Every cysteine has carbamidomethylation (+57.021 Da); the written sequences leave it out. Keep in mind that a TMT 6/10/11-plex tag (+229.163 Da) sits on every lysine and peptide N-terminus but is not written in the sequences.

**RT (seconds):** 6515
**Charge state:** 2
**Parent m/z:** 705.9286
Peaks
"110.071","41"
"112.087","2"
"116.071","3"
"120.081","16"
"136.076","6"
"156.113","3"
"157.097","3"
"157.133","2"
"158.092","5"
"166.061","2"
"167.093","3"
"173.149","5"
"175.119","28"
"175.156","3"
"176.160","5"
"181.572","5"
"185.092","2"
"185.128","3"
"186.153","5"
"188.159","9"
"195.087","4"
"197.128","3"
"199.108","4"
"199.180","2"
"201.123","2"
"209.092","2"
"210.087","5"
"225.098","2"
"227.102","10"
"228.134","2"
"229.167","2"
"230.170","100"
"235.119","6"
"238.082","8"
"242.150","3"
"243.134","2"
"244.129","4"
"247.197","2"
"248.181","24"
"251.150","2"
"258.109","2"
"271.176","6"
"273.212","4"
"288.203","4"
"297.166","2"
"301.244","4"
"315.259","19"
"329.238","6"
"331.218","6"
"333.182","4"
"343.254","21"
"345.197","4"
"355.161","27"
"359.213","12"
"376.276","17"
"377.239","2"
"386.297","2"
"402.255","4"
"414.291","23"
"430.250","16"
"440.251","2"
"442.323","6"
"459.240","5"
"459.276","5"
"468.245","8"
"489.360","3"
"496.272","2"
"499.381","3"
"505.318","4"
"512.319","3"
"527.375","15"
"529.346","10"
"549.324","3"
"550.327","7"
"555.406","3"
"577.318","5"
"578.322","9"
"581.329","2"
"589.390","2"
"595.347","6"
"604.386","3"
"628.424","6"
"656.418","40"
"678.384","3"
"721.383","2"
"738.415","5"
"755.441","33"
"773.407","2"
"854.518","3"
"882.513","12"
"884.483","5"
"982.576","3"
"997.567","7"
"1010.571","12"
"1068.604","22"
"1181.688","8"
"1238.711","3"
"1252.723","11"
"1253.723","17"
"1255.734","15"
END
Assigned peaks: [(175.119, "y1 +R"), (288.203, "y2 +L"), (529.346, "y4 +QI"), (755.441, "y6 +PE"), (884.483, "y7 +E"), (997.567, "y8 +L"), (1068.604, "y9 +A"), (343.254, "b1 +I"), (414.291, "b2 +A"), (527.375, "b3 +L"), (656.418, "b4 +E"), (882.513, "b6 +PE"), (1010.571, "b7 +Q"), (158.092, "y1-17"), (271.176, "y2-17"), (512.319, "y4-17"), (738.415, "y6-17"), (315.259, "a1"), (386.297, "a2"), (499.381, "a3"), (628.424, "a4"), (854.518, "a6"), (982.576, "a7"), (355.161, "internal PEQ"), (468.245, "internal PEQI"), (581.329, "internal PEQIL"), (112.087, "immonium R-17"), (230.170, "tag ion")]
Call: IALEPEQILR
Conf.: 0.99
PTMs: only the fixed ones | Elemental formula: C61[13C]4H112N15[15N]O18 | Precursor mass error: -1.3 ppm | Explained intensity: 51% | Neutral mass: 1409.843 Da

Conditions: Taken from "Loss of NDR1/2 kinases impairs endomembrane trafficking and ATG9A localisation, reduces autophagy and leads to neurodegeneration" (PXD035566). The sample was prepared from Mus musculus. The study asks how loss of the kinases NDR1 and NDR2 in neurons affects brain proteostasis, endocytosis and autophagy. Hippocampi from five neuron-specific Ndr1/2 double knockout mice and five control littermates at postnatal day 20 were TMT 10-plex labelled and analysed for total proteome and phosphoproteome. Only two runs are deposited: one high-pH fraction of the total proteome acquired with two fragmentation methods. The protease here was trypsin. The peptide ions were fragmented by HCD; the mass spectrometer was Orbitrap Eclipse.